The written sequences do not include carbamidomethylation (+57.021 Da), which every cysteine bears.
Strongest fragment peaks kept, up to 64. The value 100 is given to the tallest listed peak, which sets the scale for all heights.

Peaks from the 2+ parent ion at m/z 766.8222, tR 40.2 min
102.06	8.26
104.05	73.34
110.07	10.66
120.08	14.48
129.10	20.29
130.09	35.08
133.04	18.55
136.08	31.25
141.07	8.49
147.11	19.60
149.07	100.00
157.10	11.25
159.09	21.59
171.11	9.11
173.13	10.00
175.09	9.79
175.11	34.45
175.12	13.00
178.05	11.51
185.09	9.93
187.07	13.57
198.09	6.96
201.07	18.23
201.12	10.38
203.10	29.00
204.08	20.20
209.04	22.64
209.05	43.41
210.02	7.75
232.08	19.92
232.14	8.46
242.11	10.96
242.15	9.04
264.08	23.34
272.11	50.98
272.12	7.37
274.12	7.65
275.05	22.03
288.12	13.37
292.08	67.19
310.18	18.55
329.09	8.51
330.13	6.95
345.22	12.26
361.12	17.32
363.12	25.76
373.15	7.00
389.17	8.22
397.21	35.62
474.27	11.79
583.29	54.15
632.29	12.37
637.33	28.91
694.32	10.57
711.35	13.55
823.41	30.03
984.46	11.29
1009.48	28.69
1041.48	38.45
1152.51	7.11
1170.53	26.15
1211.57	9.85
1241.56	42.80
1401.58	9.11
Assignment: MCAEGCLQWSYK - 99%
Chemical formula: C65H97N17O20S3 | Calculated mass: 1531.6258 Da | Matched intensity: 51% | Bonds covered: 10 of 11 | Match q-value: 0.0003 | Residues whose order the peaks leave open: C6-L7
Peaks accounted for:
102.06	8.26 [imm E]
104.05	73.34 [imm M]
110.07	10.66 [?]
120.08	14.48 [?]
129.10	20.29 [y1-H2O+]
130.09	35.08 [y1-NH3+]
133.04	18.55 [imm C(cam)]
136.08	31.25 [imm Y]
141.07	8.49 [?]
147.11	19.60 [y1+]
149.07	100.00 [?]
157.10	11.25 [?]
159.09	21.59 [imm W]
171.11	9.11 [?]
173.13	10.00 [?]
175.09	9.79 [?]
175.11	34.45 [?]
175.12	13.00 [?]
178.05	11.51 [?]
185.09	9.93 [?]
187.07	13.57 [internal-EG]
198.09	6.96 [?]
201.07	18.23 [?]
201.12	10.38 [?]
203.10	29.00 [?]
204.08	20.20 [internal-CA-CO]
209.04	22.64 [?]
209.05	43.41 [?]
210.02	7.75 [?]
232.08	19.92 [internal-CA]
232.14	8.46 [?]
242.11	10.96 [?]
242.15	9.04 [internal-LQ]
264.08	23.34 [a2+]
272.11	50.98 [?]
272.12	7.37 [?]
274.12	7.65 [internal-CL]
275.05	22.03 [?]
288.12	13.37 [?]
292.08	67.19 [b2+]
310.18	18.55 [y2+]
329.09	8.51 [?]
330.13	6.95 [?]
345.22	12.26 [?]
361.12	17.32 [internal-CAE]
363.12	25.76 [b3+]
373.15	7.00 [?]
389.17	8.22 [?]
397.21	35.62 [y3+]
474.27	11.79 [?]
583.29	54.15 [y4+]
632.29	12.37 [?]
637.33	28.91 [?]
694.32	10.57 [y5-NH3+]
711.35	13.55 [y5+]
823.41	30.03 [?]
984.46	11.29 [y7+]
1009.48	28.69 [?]
1041.48	38.45 [y8+]
1152.51	7.11 [y9-H2O+]
1170.53	26.15 [y9+]
1211.57	9.85 [?]
1241.56	42.80 [y10+]
1401.58	9.11 [y11+]

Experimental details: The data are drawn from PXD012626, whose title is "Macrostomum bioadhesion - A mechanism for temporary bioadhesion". Organism of origin: Macrostomum lignano. Conditions of this sample: strain: DV1; material: tail tissue; extract: deglycosylated. Enzyme: trypsin. Acquisition details: instrument Q Exactive, fragmentation HCD.